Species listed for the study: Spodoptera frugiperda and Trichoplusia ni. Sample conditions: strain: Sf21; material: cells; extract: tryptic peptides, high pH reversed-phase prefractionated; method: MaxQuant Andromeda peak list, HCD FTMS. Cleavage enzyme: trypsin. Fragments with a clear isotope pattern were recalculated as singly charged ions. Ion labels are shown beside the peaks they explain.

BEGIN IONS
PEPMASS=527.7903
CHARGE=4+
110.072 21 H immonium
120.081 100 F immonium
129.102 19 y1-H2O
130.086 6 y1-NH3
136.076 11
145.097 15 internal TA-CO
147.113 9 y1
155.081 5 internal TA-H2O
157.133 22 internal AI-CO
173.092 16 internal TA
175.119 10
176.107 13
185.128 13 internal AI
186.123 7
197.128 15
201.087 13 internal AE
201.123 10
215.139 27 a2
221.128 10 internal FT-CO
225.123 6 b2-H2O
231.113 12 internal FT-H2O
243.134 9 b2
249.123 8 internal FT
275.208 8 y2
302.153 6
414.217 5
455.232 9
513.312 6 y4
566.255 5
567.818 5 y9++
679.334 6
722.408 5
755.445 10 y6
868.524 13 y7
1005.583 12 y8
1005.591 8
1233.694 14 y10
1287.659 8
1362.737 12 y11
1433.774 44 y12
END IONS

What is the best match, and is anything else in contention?
ELFTAIAEVEHLLETHKK
How sure: near certain, 99%